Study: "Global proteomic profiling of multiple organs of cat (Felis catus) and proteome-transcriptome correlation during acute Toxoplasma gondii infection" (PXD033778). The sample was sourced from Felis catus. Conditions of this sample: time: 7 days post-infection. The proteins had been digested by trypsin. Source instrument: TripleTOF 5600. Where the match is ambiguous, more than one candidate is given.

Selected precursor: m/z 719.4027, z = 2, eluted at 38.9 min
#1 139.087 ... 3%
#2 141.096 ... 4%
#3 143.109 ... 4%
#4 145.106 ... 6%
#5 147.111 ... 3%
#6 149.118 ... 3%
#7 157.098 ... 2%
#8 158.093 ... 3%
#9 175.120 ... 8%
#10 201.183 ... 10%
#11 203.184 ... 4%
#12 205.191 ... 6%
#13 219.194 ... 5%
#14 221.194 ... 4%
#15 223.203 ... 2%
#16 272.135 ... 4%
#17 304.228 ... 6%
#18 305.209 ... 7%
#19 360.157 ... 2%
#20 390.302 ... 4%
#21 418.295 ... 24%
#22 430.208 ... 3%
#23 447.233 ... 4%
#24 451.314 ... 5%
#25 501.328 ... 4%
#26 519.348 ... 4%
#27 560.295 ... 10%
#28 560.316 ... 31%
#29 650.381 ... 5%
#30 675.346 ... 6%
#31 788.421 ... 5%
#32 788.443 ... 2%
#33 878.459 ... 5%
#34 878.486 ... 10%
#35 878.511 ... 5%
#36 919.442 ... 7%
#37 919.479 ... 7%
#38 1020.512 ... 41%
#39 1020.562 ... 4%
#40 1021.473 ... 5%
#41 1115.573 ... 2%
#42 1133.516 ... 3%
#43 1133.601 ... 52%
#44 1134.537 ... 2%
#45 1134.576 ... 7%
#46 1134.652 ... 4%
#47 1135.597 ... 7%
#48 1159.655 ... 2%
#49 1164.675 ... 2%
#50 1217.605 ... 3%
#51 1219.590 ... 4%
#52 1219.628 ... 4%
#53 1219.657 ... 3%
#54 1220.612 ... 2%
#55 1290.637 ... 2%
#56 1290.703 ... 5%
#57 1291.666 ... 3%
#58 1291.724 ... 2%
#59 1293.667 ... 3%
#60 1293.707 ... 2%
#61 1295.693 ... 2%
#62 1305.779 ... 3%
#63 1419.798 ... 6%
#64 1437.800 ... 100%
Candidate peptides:
1) [+304.2054]-LTMLDIASNR (99%)
Calculated mass: 1436.7964 Da
From protein: Protein phosphatase 1 regulatory subunit 7 (PPP1R7, A0ABI7XGP7)
Protein positions: 270-279
Neutral mass: 1436.791 Da
Order taken from the database: A7-N9
Peak assignments:
158.09 y1-NH3
175.12 y1
272.14 y2-NH3
360.16 int MLD
390.30 a1
418.30 b1
430.21 y4-NH3
447.23 y4
501.33 b2-H2O
519.35 b2
560.32 y5
650.38 b3
675.35 y6
788.42 y7
878.49 b5
919.48 y8
1020.51 y9
1437.80 precursor